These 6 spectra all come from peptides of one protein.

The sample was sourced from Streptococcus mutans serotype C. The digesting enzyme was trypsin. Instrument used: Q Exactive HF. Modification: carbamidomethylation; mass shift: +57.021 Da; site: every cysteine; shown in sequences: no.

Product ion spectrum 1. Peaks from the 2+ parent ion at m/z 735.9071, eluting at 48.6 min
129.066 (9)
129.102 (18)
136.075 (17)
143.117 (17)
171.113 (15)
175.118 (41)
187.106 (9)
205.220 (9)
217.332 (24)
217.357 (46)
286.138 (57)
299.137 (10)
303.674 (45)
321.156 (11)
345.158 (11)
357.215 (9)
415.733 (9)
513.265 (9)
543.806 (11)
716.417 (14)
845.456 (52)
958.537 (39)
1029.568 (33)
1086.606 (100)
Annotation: 129.066 internal GA | 136.075 imm(Y) | 143.117 a2 | 171.113 b2 | 175.118 y1 | 286.138 b3 | 513.265 b6 | 543.806 y9^2 | 716.417 y5 | 845.456 y6 | 958.537 y7 | 1029.568 y8 | 1086.606 y9
Best match: GLDVGAIEYIHKR
Posterior probability: 99%

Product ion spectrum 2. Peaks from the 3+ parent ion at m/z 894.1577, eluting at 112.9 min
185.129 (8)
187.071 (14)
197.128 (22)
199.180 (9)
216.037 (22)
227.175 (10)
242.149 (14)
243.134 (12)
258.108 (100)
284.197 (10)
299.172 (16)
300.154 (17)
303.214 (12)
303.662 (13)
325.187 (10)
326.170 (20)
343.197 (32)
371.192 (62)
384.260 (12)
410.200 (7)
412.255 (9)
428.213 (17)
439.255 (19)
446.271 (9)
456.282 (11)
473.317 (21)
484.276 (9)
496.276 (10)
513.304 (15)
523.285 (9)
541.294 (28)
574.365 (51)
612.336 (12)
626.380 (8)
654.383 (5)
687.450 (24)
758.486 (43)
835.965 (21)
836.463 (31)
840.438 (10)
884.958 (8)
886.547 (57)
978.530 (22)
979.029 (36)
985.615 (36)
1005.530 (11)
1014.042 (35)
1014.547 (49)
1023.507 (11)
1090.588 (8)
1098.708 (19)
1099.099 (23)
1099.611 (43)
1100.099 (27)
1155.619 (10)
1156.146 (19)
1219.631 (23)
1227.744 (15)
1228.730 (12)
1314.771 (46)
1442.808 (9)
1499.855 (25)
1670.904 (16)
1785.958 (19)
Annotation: 185.129 internal IA | 187.071 internal GE | 199.180 internal II-CO | 227.175 internal II | 242.149 internal GIA | 243.134 internal EI | 258.108 b3 | 284.197 internal IIG | 299.172 internal VQA | 300.154 internal GEI | 303.214 y2 | 343.197 a4 | 371.192 b4 | 412.255 internal LVQA | 456.282 a5 | 473.317 y4 | 484.276 b5 | 513.304 a6 | 523.285 b6-H2O | 541.294 b6 | 574.365 y5 | 654.383 b7 | 687.450 y6 | 758.486 y7 | 835.965 y16^2 | 836.463 y16^2 M+1 | 884.958 y17-NH3^2 | 886.547 y8 | 978.530 y19^2 | 979.029 y19^2 M+1 | 985.615 y9 | 1005.530 y20-NH3^2 | 1014.042 y20^2 | 1014.547 y20^2 M+1 | 1090.588 y22-NH3^2 | 1098.708 y10 | 1099.099 y22^2 | 1227.744 y11 | 1314.771 y12 | 1499.855 y14 | 1670.904 y16 | 1785.958 y17
Best match: AGEIIGIAGIDGNGQSELVQAITGLRK
Posterior probability: 99%

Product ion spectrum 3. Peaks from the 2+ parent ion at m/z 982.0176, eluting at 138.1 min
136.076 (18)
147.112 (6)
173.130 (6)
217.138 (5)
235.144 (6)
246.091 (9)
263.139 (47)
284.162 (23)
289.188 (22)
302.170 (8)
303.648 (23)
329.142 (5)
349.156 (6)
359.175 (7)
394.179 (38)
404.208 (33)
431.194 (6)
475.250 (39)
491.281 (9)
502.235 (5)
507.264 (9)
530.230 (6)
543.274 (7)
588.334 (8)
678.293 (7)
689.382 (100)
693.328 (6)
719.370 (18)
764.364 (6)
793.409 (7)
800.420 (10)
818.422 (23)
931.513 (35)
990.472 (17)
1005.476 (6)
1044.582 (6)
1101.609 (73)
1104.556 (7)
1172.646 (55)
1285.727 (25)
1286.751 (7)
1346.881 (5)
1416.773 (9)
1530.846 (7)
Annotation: 147.112 y1 | 246.091 internal MN | 284.162 b3-H2O | 302.170 b3 | 359.175 internal LMN | 491.281 y5 | 530.230 b5-NH3 | 543.274 internal PTSGSI | 678.293 b6 | 689.382 y7 | 800.420 y8-H2O | 818.422 y8 | 931.513 y9 | 1044.582 y10 | 1101.609 y11 | 1172.646 y12 | 1285.727 y13 | 1416.773 y14
Best match: STLMNMLAGLLEPTSGSIK
Posterior probability: 99%

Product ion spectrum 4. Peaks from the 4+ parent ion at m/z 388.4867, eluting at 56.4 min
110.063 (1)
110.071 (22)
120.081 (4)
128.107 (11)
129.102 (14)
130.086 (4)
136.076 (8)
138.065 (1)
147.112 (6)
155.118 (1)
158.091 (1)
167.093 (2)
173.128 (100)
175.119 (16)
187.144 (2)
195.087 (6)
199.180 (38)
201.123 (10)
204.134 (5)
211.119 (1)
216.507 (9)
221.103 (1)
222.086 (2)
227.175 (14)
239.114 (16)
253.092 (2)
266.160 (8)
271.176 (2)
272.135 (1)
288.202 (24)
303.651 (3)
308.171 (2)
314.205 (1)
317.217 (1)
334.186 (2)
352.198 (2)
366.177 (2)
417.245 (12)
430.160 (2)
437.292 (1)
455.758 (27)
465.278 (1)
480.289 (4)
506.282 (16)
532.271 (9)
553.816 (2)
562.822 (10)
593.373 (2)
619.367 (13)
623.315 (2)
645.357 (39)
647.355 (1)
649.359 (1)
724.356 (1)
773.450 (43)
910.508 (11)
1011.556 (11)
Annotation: 110.071 imm(H) | 158.091 y1-NH3 | 173.128 a2 | 175.119 y1 | 199.180 internal II-CO | 201.123 b2 | 211.119 internal TH-CO | 221.103 internal TH-H2O | 227.175 internal II | 239.114 internal TH | 266.160 internal HK | 271.176 y2-NH3 | 288.202 y2 | 314.205 b3 | 334.186 internal ITH-H2O | 352.198 internal ITH | 417.245 y3 | 455.758 y7^2 | 465.278 internal LITH | 480.289 internal ITHK | 506.282 y8^2 | 532.271 y4 | 553.816 y9-H2O^2 | 562.822 y9^2 | 619.367 y10^2 | 645.357 y5 | 773.450 y6 | 910.508 y7 | 1011.556 y8
Best match: SIILITHKLDEIR
Posterior probability: 99%

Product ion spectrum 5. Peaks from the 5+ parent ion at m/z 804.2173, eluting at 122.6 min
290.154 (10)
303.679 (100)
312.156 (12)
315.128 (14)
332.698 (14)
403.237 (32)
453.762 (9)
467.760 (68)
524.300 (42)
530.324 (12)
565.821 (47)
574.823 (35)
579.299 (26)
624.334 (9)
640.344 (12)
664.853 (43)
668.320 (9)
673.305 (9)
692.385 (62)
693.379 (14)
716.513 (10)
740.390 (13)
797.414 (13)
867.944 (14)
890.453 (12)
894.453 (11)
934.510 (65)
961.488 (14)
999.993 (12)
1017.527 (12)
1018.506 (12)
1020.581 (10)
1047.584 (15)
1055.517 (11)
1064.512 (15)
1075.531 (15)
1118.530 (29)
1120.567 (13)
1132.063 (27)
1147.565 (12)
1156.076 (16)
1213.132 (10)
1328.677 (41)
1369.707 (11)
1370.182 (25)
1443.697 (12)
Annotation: 290.154 b5^2 | 315.128 internal AEN | 403.237 b7^2 | 467.760 b8^2 | 524.300 b9^2 | 565.821 b10-H2O^2 | 574.823 b10^2 | 579.299 b5 | 624.334 y5 | 640.344 b11^2 | 664.853 y12^2 | 692.385 b6 | 740.390 b13^2 | 797.414 b14^2 | 867.944 y15^2 | 894.453 y8 | 934.510 b8 | 999.993 y17^2 | 1047.584 b9 | 1055.517 y18-NH3^2 | 1120.567 y19^2 | 1147.565 y20-NH3^2 | 1156.076 y20^2 | 1328.677 y12 | 1369.707 y24^2 | 1443.697 y13
Best match: HRDGLILELTMAENLALQTYYKDPLSHNGVLNYSK
Posterior probability: 99%

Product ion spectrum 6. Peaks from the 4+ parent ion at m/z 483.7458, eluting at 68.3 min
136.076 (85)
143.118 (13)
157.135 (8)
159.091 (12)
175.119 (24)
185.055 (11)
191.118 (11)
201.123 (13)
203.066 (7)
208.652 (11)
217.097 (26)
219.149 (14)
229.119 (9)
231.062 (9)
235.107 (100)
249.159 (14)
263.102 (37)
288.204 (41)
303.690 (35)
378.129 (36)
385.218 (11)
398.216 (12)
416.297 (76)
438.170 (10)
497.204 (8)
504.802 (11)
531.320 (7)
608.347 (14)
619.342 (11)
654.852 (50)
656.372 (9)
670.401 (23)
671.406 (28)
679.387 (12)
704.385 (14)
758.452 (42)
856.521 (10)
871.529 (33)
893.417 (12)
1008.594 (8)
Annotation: 201.123 internal LD-CO | 203.066 internal DD-CO | 208.652 y3^2 | 229.119 internal LD | 231.062 internal DD | 235.107 a2 | 263.102 b2 | 378.129 b3 | 385.218 internal DLR | 416.297 y3 | 438.170 internal ANDH | 504.802 y8^2 | 531.320 y4 | 619.342 y10^2 | 654.852 y11^2 | 704.385 y12^2 | 758.452 y6 | 871.529 y7 | 893.417 b15^2 | 1008.594 y8
Best match: FDDFVANDHINLDLRK
Posterior probability: 99%

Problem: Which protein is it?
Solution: ABC transporter ATP-binding protein (IGS65_002670, A0AAX1K4I4).

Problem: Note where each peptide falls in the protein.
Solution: FDDFVANDHINLDLRK (15-30), STLMNMLAGLLEPTSGSIK (45-63), SIILITHKLDEIR (193-205), AGEIIGIAGIDGNGQSELVQAITGLRK (283-309), HRDGLILELTMAENLALQTYYKDPLSHNGVLNYSK (343-377), GLDVGAIEYIHKR (432-444).

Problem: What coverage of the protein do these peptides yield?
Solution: 123 of 510 residues (24%).